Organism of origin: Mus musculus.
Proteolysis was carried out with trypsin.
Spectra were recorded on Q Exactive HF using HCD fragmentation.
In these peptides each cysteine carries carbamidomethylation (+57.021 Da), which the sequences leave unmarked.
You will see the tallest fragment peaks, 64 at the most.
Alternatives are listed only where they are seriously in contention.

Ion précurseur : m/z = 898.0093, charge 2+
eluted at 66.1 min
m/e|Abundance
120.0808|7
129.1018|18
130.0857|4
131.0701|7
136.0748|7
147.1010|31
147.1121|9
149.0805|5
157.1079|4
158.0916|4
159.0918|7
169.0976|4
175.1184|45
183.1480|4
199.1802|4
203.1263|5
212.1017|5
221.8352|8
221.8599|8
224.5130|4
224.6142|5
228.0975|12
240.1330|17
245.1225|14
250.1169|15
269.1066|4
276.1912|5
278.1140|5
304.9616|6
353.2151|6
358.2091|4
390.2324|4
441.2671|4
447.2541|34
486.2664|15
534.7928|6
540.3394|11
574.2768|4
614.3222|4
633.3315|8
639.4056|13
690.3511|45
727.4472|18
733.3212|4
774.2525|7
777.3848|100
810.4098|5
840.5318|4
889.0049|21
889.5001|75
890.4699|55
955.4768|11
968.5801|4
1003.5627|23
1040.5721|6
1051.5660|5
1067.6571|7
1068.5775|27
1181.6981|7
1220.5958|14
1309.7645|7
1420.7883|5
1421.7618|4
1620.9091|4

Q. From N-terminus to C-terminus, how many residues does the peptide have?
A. Peptide length = 16 residues.

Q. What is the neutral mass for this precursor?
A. A neutral mass of 1794.004 Da follows from (m/z − 1.00728) × 2.

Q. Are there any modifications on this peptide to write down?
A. Nope.

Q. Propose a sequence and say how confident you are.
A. RSLEQNVQLPAALLSR
Certainty: 0.99
Close rivals: none close

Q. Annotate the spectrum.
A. 889.50 = p-NH3++ | 175.12 = y1 | 1068.58 = b9 | 889.00 = p-H2O++ | 727.45 = y7 | 240.13 = internal PAA | 486.27 = b4 | 245.12 = y2-NH3 | 1309.76 = y12 | 1067.66 = y10 | 1181.70 = y11 | 353.22 = internal LPAA | 534.79 = b9++ | 1420.79 = b13 | 1051.57 = b9-NH3 | 810.41 = b7-NH3 | 358.21 = y3-NH3 | 1421.76 = y13-NH3 | 968.58 = y9 | 157.11 = y1-H2O | 158.09 = y1-NH3 | 840.53 = y8 | 1620.91 = b15 | 614.32 = b5

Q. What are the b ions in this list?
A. b4, b5, b9, b13 and b15.

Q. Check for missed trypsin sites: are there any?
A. Count: 1. Location: after R1.